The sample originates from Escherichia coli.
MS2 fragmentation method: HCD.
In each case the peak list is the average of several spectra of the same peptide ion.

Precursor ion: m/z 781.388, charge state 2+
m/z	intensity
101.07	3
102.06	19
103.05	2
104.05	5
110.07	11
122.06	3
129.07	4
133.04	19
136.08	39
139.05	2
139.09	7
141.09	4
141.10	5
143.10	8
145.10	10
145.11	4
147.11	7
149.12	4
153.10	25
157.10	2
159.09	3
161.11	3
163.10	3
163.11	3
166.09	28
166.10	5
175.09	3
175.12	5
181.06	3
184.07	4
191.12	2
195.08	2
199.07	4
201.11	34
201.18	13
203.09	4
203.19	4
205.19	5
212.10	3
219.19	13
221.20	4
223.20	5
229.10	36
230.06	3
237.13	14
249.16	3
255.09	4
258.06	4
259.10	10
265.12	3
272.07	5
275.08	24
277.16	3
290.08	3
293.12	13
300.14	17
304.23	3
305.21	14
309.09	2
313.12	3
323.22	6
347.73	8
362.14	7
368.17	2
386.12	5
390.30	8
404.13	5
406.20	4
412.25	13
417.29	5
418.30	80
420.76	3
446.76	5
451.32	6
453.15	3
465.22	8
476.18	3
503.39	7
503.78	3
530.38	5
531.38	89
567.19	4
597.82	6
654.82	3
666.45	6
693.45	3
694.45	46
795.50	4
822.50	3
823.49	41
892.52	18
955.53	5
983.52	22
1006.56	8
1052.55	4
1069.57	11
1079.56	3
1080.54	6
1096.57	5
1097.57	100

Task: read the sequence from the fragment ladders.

Taking the precursor at m/z 781.388 with its charge of 2+, we get a neutral mass of 1560.761 Da.

Reading the y ions from the C-terminus, with water plus a proton (19.018) as the start:
y1 166.09: +147.07 = F
y2 237.13: +71.04 = A
y3 368.17: +131.04 = M
y4 465.22: +97.05 = P
Remainder from the last y ion to MH+: 1096.55 = a gap, not read here

The b series is read from the N-terminus and starts from a proton (1.007):
b1 418.30: +417.29 = L/I with the terminal +304.21
b2 531.38: +113.08 = L/I
b3 694.45: +163.07 = Y
b4 823.49: +129.04 = E
b? 983.52: +160.03 = a gap that could be C + G
b? 1097.57: +114.05 = N

What the steps support is [iTRAQ8plex]-LLYE[160.03]NPMAF; they leave the rest open. Leu and Ile weigh the same, so both are written L.

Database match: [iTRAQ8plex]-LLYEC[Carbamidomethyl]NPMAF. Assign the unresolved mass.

160.03 Da is C[Carbamidomethyl], whose residues add up to 160.031.
Whole peptide: calculated 1560.762 Da, measured 1560.761.

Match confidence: near certain
Marked peaks: imm(E) at 102.06, imm(M) at 104.05, imm(C(cam)) at 133.04, imm(Y) at 136.08, y1 at 166.09, int(MA-CO) at 175.09, int(PM-CO) at 201.11, int(MA) at 203.09, int(NP) at 212.10, int(PM) at 229.10, y2 at 237.13, int(LY-CO) at 249.16, int(YE-CO) at 265.12, int(EC[Carbamidomethyl]-H2O) at 272.07, int(C[Carbamidomethyl]N) at 275.08, int(LY) at 277.16, int(EC[Carbamidomethyl]) at 290.08, int(YE) at 293.12, int(PMA) at 300.14, cleaved tag at 305.21, y3 at 368.17, int(EC[Carbamidomethyl]N-H2O) at 386.12, a1 at 390.30, int(EC[Carbamidomethyl]N) at 404.13, int(LYE) at 406.20, b1 at 418.30, int(YEC[Carbamidomethyl]) at 453.15, y4 at 465.22, a2 at 503.39, b2 at 531.38, int(YEC[Carbamidomethyl]N) at 567.19, a3 at 666.45, b3 at 694.45, a4 at 795.50, b4 at 823.49, a5 at 955.53, b5 at 983.52, a6 at 1069.57, b6-H2O at 1079.56, b6-NH3 at 1080.54, b6 at 1097.57